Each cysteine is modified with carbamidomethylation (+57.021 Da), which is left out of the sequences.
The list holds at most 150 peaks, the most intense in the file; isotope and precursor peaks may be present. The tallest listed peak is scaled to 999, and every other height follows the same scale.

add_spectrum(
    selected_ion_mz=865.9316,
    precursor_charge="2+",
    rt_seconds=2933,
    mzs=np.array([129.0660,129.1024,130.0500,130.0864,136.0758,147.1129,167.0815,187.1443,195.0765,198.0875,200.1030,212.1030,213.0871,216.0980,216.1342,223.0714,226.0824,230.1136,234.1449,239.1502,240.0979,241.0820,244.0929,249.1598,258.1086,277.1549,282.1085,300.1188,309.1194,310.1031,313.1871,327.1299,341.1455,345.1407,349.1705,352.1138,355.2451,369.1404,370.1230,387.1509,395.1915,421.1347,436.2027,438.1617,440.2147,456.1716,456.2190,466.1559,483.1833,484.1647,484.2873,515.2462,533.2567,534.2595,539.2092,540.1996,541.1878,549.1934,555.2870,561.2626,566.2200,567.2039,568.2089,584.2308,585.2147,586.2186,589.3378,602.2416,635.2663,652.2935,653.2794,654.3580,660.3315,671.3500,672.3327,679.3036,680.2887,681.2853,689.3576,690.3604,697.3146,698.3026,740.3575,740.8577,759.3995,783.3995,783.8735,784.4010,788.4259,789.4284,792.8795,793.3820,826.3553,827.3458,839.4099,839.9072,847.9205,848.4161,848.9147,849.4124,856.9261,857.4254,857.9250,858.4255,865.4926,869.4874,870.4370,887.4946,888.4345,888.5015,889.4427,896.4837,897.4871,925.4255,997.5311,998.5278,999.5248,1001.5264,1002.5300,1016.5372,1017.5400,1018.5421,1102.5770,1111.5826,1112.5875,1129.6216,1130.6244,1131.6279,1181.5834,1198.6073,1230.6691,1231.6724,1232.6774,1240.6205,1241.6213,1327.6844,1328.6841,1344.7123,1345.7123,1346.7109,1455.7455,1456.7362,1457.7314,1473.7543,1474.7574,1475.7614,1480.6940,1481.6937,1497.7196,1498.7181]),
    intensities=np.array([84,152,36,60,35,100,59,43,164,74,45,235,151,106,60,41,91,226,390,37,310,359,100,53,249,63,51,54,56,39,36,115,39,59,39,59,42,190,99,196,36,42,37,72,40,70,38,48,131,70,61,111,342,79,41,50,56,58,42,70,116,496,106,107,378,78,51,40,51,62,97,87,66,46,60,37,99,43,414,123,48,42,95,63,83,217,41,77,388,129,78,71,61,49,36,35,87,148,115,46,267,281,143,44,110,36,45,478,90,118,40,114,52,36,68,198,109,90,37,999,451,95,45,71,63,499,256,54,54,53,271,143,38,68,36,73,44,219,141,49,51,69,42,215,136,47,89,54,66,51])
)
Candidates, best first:
1. QEENTIEVVRPSDSK, very strong
PTMs: none | Calculated mass: 1729.8483 Da | Mass error: +0.2 ppm | Share of listed intensity explained: 71% | Backbone bonds with an ion: 13 of 14 | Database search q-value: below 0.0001 | From protein: Large ribosomal subunit protein uL6 (rplF, Q99S36) | Protein's organism: Staphylococcus aureus | Measured neutral mass: 1729.849 Da | Order taken from the database: Q1-E2
Annotated peaks: 1016.5372 y9, 1129.6216 y10, 887.4946 y8, 1017.5400 y9 iso1, 689.3576 y6, 234.1449 y2, 788.4259 y7, 585.2147 b5-NH3, 241.0820 b2-NH3, 533.2567 y5, 240.0979 b2-H2O, 857.4254 precursor-H2O++ iso1, 1230.6691 y11, 856.9261 precursor-H2O++, 1130.6244 y10 iso1, 258.1086 b2, 230.1136 a2, 1344.7123 y12, 1473.7543 y13, 998.5278 y9-H2O, 387.1509 b3, 369.1404 b3-H2O, 129.1024 y1-H2O, 857.9250 precursor-H2O++ iso2, 1231.6724 y11 iso1, 1345.7123 y12 iso1, 1474.7574 y13 iso1, 483.1833 b4-H2O, 789.4284 y7 iso1, 690.3604 y6 iso1, 888.5015 y8 iso1, 327.1299 ENT-H2O internal, 515.2462 y5-H2O, 999.5248 y9-H2O iso1, 584.2308 b5-H2O, 216.0980 NT internal, 147.1129 y1, 244.0929 EN internal, 370.1230 b3-NH3, 1018.5421 y9 iso2, 740.3575 b13-H2O++, 226.0824 EN-H2O internal, 1480.6940 b13-NH3, 534.2595 y5 iso1, 792.8795 b14++, 586.2186 b5-NH3 iso1, 198.0875 NT-H2O internal, 1327.6844 y12-NH3, 793.3820 b14++ iso1, 484.1647 b4-NH3, 1456.7362 y13-NH3, 1497.7196 b13, 740.8577 b13-H2O++ iso1, 826.3553 b7-H2O, 484.2873 EVVR internal, 672.3327 y6-NH3, 130.0864 y1-NH3, 216.1342 y2-H2O, 345.1407 ENT internal, 1181.5834 b10-NH3, 1481.6937 b13-NH3 iso1, 300.1188 PSD internal, 1131.6279 y10 iso2, 1198.6073 b10, 1455.7455 y13-H2O, 1498.7181 b13 iso1, 282.1085 PSD-H2O internal, 827.3458 b7-NH3, 1346.7109 y12 iso2, 697.3146 b6-H2O, 1475.7614 y13 iso2, 671.3500 y6-H2O, 1328.6841 y12-NH3 iso1, 858.4255 precursor-H2O++ iso3, 1457.7314 y13-NH3 iso1, 355.2451 VVR internal, 698.3026 b6-NH3, 783.8735 b14-H2O++, 602.2416 b5, 349.1705 y3, 456.2190 RPSD internal, 1232.6774 y11 iso2, 436.2027 y4, 925.4255 b8-H2O, 869.4874 y8-H2O

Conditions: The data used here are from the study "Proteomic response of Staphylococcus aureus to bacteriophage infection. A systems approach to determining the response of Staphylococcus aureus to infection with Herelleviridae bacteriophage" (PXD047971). This one is from Staphylococcus aureus. Recorded for this sample: strain: SA191REV (sequence type 239); material: cells; medium: LB. Protease: trypsin. The instrument in this experiment was Q Exactive HF.